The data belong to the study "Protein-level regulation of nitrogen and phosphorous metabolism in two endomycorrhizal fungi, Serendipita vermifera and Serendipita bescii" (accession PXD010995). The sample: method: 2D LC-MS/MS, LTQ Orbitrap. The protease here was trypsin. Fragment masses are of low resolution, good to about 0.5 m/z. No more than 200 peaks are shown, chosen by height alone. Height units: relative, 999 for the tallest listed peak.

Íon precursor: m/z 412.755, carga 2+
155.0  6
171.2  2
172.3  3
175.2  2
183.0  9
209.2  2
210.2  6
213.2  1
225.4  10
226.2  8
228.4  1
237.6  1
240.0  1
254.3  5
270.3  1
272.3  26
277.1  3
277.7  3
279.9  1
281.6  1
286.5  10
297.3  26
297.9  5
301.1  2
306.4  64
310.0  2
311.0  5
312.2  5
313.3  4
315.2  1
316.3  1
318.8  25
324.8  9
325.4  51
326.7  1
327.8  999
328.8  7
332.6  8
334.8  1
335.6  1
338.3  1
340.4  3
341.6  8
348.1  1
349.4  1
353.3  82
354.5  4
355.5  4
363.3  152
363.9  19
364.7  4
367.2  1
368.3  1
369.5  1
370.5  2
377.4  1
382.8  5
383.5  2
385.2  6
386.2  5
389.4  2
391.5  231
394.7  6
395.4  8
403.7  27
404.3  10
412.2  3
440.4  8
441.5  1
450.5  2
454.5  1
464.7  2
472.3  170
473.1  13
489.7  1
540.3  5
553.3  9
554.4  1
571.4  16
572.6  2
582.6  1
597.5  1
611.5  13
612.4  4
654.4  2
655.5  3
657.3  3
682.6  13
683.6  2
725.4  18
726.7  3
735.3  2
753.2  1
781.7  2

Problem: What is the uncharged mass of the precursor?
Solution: M = (m/z − 1.00728) × 2 = 823.495 Da.

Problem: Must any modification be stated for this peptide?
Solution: None to report.

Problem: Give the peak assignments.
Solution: 272.3 y(2) +PR, 472.3 y(4) +SL, 363.3 y(7)(2+) +GPV, 353.3 b(4), 403.7 precursor-H2O(2+), 354.5 b(4) 13C, 473.1 y(4) 13C

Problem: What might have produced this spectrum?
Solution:
1. VGPVSLPR: secure

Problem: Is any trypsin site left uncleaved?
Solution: Zero.

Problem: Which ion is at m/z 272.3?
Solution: The peak at m/z 272.3 is the ion y(2), which here means the last 2 residues (PR), charge 1+.

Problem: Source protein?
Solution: Uncharacterized protein (M408DRAFT_328933, A0A0C3BAX9), residues 8 to 15.